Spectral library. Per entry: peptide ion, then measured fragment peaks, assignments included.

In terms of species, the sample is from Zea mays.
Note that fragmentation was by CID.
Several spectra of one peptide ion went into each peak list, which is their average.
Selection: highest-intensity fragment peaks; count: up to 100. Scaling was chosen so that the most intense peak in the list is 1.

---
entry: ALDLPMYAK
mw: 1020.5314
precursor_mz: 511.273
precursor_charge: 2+
mz: [242.18, 243.14, 245.16, 288.20, 299.94, 300.14, 301.16, 301.18, 308.19, 325.17, 326.17, 329.11, 335.14, 341.21, 343.11, 381.21, 389.74, 413.24, 414.17, 421.24, 421.27, 422.18, 423.25, 424.23, 436.22, 439.24, 446.26, 451.20, 456.27, 457.20, 460.23, 464.19, 471.21, 477.25, 481.20, 486.25, 487.32, 487.45, 499.30, 513.76, 514.69, 536.30, 540.30, 584.36, 588.24, 604.27, 609.30, 612.66, 617.39, 620.26, 622.26, 629.28, 630.46, 633.34, 649.91, 653.31, 659.32, 668.89, 671.29, 681.42, 722.38, 723.31, 723.37, 723.58, 725.35, 726.41, 742.44, 762.45, 763.41, 769.44, 778.47, 780.31, 795.46, 815.44, 819.40, 820.47, 837.40, 839.40, 840.43, 841.40, 843.49, 845.41, 852.38, 910.42, 943.51, 950.49, 950.82, 1005.51]
int: [0.13, 0.07, 0.14, 0.09, 0.03, 0.12, 0.12, 0.12, 0.08, 0.10, 0.09, 0.05, 0.02, 0.12, 0.05, 0.21, 0.47, 0.08, 0.11, 0.05, 0.10, 0.14, 0.07, 0.05, 0.04, 0.07, 0.11, 0.09, 0.10, 0.06, 0.15, 0.14, 0.07, 0.08, 0.08, 0.05, 0.09, 0.05, 0.09, 0.13, 0.07, 0.08, 0.14, 0.33, 0.07, 0.10, 0.45, 0.05, 0.07, 0.09, 0.11, 0.12, 0.06, 0.04, 0.04, 0.05, 0.09, 0.05, 0.06, 0.60, 0.56, 0.16, 0.06, 0.02, 0.04, 0.05, 0.05, 0.06, 0.14, 0.07, 1.00, 0.06, 0.04, 0.03, 0.07, 0.03, 0.85, 0.23, 0.06, 0.09, 0.02, 0.03, 0.11, 0.08, 0.04, 0.05, 0.04, 0.08]
assignment: [null, null, null, null, null, null, null, null, null, null, "internal DLP", null, null, null, null, "y_3", null, null, null, null, null, null, null, null, null, "internal LDLP", null, null, null, "internal DLPM", null, null, null, null, null, null, null, null, null, null, null, null, null, null, null, null, "y_5", null, null, null, null, null, null, null, null, null, null, null, null, null, "y_6", null, "y_6 isotope", null, null, null, null, null, null, null, null, null, null, null, "y_7-H2O", null, "y_7", null, null, null, null, null, null, null, null, "y_8", null, null]
Est. probability: 99%

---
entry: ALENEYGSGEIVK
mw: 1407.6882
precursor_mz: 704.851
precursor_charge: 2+
mz: [226.08, 246.18, 274.09, 314.16, 327.12, 355.12, 357.17, 377.15, 383.19, 411.18, 427.14, 428.21, 428.27, 444.16, 486.21, 490.18, 492.21, 499.32, 504.21, 508.19, 512.23, 540.22, 541.22, 545.32, 548.26, 548.77, 557.25, 559.26, 591.27, 604.78, 612.78, 632.35, 639.28, 644.33, 651.31, 670.32, 673.80, 675.29, 688.32, 689.37, 692.31, 695.83, 696.33, 696.84, 706.86, 720.31, 721.30, 741.37, 818.43, 823.38, 852.43, 862.43, 887.45, 904.44, 950.42, 963.47, 974.51, 981.48, 1003.51, 1004.51, 1032.42, 1050.42, 1078.49, 1095.52, 1207.54, 1224.56, 1235.52, 1262.57]
int: [0.09, 0.05, 0.13, 0.04, 0.05, 0.09, 0.06, 0.07, 0.07, 0.08, 0.03, 0.10, 0.04, 0.09, 0.08, 0.03, 0.04, 0.05, 0.17, 0.03, 0.06, 0.09, 0.03, 0.21, 0.10, 0.08, 0.23, 0.04, 0.05, 0.04, 0.12, 0.27, 0.08, 0.06, 0.05, 0.04, 0.05, 0.06, 0.04, 1.00, 0.05, 0.07, 0.11, 0.09, 0.05, 0.10, 0.05, 0.53, 0.05, 0.04, 0.82, 0.07, 0.07, 0.39, 0.03, 0.13, 0.06, 0.27, 0.09, 0.10, 0.03, 0.04, 0.05, 0.39, 0.11, 0.20, 0.05, 0.07]
assignment: [null, "y_2", "internal SGE", "b_3", null, null, "internal LEN", null, null, "b_4-NH3", null, "b_4", null, null, "internal LENE", null, null, null, null, null, null, "b_5-NH3", "b_5-NH3 isotope", "y_5", "y_10^2", "y_10^2 isotope", "b_5", null, null, null, "y_11^2", "y_6", null, null, null, null, null, null, null, "y_7", "a_6", "parent-H2O^2", "parent-NH3^2", "parent-NH3^2 isotope", null, "b_6", null, null, null, null, "y_8", null, null, null, null, "y_9-H2O", null, "y_9", null, null, "b_10-H2O", "b_10", "y_10-NH3", "y_10", "y_11-NH3", "y_11", null, "b_12"]
Est. probability: 99%

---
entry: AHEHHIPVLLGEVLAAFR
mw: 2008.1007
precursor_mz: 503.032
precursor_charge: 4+
mz: [393.22, 461.23, 461.74, 464.26, 517.77, 575.31, 577.33, 585.27, 602.83, 609.36, 610.35, 612.25, 667.85, 676.41, 677.40, 725.34, 862.47, 921.46, 1034.55, 1098.59]
int: [0.13, 0.43, 0.12, 1.00, 0.30, 0.04, 0.60, 0.08, 0.34, 0.13, 0.09, 0.23, 0.10, 0.17, 0.10, 0.64, 0.07, 0.38, 0.08, 0.12]
assignment: ["y_3", "b_8^2", "b_8^2 isotope", "y_4", "b_9^2", null, "y_5", null, "b_11^2", "internal PVLLGE", null, "b_5", null, "y_6", "y_6 isotope", "b_6", "y_8", "b_8", "b_9", null]
Est. probability: 99%

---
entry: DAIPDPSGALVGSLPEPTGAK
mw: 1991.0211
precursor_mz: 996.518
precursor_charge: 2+
mz: [204.08, 272.16, 283.13, 295.16, 300.15, 377.14, 439.20, 439.27, 455.19, 473.27, 474.27, 475.27, 497.23, 510.24, 512.23, 525.24, 525.30, 552.28, 571.28, 600.27, 609.29, 637.20, 649.28, 667.32, 680.29, 694.79, 695.78, 699.36, 703.79, 708.34, 712.29, 737.38, 738.36, 740.89, 746.33, 755.35, 758.82, 760.32, 768.36, 769.35, 770.35, 781.34, 791.85, 792.38, 798.92, 801.34, 803.83, 812.44, 813.44, 815.36, 824.37, 827.33, 835.86, 840.34, 846.93, 846.99, 848.40, 848.89, 849.36, 849.87, 855.44, 864.93, 865.44, 881.43, 891.89, 899.48, 900.47, 903.47, 905.89, 906.40, 908.92, 912.39, 917.46, 920.47, 922.93, 930.92, 937.45, 940.44, 947.94, 953.85, 956.49, 964.95, 969.45, 976.50, 986.41, 987.92, 998.46, 1033.50, 1036.52, 1055.57, 1056.60, 1138.52, 1165.55, 1174.23, 1180.57, 1203.59, 1239.66, 1297.71, 1310.55, 1694.89]
int: [0.02, 0.03, 0.04, 0.04, 0.12, 0.03, 0.05, 0.03, 0.07, 0.06, 0.03, 0.04, 0.04, 0.06, 0.04, 0.04, 0.04, 0.04, 0.03, 0.04, 0.06, 0.03, 0.04, 0.04, 0.03, 0.04, 0.04, 0.24, 0.03, 0.03, 0.09, 0.14, 0.07, 0.10, 0.02, 0.03, 0.02, 0.04, 0.02, 0.05, 0.04, 0.02, 0.03, 0.05, 0.03, 0.08, 0.03, 0.04, 0.05, 0.03, 0.05, 0.07, 0.08, 0.04, 1.00, 0.03, 0.06, 0.05, 0.15, 0.07, 0.03, 0.06, 0.02, 0.04, 0.03, 0.04, 0.05, 0.14, 0.03, 0.08, 0.03, 0.04, 0.04, 0.03, 0.03, 0.03, 0.04, 0.03, 0.03, 0.03, 0.24, 0.03, 0.03, 0.03, 0.04, 0.07, 0.13, 0.03, 0.14, 0.08, 0.03, 0.03, 0.03, 0.03, 0.03, 0.03, 0.02, 0.05, 0.04, 0.03]
assignment: [null, "a_3", null, null, "b_3", null, null, null, null, "y_5", "y_5 isotope", null, null, null, "b_5", null, "internal PSGALV", null, null, null, "b_6", null, null, null, null, null, null, "y_7", null, null, null, null, null, "y_16^2", null, null, null, null, null, null, null, null, null, null, null, null, null, "y_8", null, null, "b_9", null, null, null, "y_18^2", null, null, null, null, null, null, null, null, null, null, "y_9", null, "y_19^2", null, null, null, null, null, null, null, null, "b_10", null, null, null, "y_10", null, null, null, null, null, null, null, "b_11", "y_11", null, null, null, null, "b_13", null, "y_13", null, null, null]
Est. probability: 99%